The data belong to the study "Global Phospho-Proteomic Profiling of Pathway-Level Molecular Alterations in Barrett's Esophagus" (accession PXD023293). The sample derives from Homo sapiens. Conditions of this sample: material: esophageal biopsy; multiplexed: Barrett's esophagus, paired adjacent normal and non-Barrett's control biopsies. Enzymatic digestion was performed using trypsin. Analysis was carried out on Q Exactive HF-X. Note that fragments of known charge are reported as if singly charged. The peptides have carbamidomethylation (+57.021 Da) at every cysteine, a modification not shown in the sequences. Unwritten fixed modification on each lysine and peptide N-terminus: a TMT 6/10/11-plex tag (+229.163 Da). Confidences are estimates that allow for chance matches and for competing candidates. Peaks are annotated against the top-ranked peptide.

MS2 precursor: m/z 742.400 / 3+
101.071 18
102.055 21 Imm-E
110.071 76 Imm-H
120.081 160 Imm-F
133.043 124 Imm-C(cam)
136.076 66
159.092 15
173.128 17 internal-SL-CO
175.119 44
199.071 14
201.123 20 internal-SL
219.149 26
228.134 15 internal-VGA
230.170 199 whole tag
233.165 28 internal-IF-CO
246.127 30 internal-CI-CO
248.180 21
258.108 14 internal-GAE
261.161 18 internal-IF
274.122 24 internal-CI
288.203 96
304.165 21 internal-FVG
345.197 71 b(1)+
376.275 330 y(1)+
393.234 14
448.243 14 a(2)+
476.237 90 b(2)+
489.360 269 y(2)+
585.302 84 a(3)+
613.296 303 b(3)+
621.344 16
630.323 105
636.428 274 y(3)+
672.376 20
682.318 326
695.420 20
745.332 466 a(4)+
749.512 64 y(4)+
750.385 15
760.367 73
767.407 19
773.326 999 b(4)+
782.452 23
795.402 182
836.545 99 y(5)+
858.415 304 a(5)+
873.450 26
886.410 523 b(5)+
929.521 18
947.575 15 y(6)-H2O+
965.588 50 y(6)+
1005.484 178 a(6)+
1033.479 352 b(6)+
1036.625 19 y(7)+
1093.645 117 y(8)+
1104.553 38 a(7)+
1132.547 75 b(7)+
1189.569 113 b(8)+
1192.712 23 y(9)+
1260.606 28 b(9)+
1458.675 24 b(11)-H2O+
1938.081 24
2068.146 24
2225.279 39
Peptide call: DMHCIFVGAESLFLK
Match probability: 0.99
Elemental formula: C96[13C]8H163N21[15N]2O26S2; Theoretical neutral mass: 2224.1790 Da; Intensity explained: 82%; Protein: NEDD4-binding protein 1 (N4BP1, O75113); Species: Homo sapiens; Residues whose order the peaks leave open: none